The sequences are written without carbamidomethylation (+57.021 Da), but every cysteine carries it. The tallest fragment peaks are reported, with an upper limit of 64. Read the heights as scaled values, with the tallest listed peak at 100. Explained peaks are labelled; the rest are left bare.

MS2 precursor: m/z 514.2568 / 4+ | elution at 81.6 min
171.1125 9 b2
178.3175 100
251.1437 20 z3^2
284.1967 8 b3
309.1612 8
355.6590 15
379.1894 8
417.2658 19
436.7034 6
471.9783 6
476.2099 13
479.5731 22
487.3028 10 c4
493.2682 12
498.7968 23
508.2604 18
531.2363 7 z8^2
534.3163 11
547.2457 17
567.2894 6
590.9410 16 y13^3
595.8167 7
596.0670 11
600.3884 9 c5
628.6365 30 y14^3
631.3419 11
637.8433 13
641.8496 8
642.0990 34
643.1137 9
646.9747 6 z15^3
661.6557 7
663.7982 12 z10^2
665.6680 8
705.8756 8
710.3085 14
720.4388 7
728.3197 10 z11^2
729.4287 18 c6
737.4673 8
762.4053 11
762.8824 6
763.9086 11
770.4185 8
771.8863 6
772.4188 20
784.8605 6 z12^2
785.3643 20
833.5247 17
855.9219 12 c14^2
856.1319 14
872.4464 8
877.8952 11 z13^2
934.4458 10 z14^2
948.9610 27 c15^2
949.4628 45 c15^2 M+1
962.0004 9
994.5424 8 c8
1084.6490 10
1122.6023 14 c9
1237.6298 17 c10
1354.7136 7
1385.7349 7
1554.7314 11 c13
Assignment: VALWLEQHQDMADRWR - 99%
Modifications: none | Cleavages seen: 12 of 15 | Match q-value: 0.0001 | Precursor neutral mass: 2052.998 Da

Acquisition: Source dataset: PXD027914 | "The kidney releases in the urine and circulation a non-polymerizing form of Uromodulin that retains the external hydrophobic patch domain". Experimental condition: organism: Homo sapiens; method: Orbitrap Fusion Lumos, trypsin digest, EThcD. Peptides were generated by digestion with trypsin. Fragmentation by EThcD.